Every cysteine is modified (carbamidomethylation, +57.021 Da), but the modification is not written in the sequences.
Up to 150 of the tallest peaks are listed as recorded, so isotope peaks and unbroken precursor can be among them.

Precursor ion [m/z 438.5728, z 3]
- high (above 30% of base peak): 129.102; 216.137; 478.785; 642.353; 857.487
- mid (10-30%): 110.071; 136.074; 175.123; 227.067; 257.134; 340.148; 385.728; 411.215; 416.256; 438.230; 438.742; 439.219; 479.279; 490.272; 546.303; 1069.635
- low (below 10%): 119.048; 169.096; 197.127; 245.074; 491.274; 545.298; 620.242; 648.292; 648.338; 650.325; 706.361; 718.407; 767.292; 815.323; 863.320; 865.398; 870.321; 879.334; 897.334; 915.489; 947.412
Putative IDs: {"EDLVSKPEQIR": "99%"}
Modified residues: none | Formula: C56H96N16O20 | Precursor mass error: -1.6 ppm | Explained intensity: 46% | Bond coverage: 7 of 10 | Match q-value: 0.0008 | Protein: Elongation factor Ts, mitochondrial (LOC101504765, A0A1S2Z0W2) | Position in protein: 762-772 | Precursor neutral mass: 1312.697 Da | Residues the ladder does not order: E1-D2, Q9-R11
Peak annotations: 227.067 b2-H2O, 245.074 b2, 340.148 b3-H2O, 385.728 y6²⁺, 416.256 y3, 478.785 y8²⁺, 545.298 y4, 642.353 y5, 857.487 y7, 1069.635 y9

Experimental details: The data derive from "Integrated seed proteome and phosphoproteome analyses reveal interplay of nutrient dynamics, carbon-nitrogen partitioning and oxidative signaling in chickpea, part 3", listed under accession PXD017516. The sample comes from Cicer arietinum. Phenol extraction with methanolic ammonium acetate precipitation, TFE-based in-solution trypsin digestion, TiO2 phosphopeptide enrichment; LC-MS/MS on TripleTOF 6600. enzyme=trypsin. Acquisition was done on TripleTOF 6600.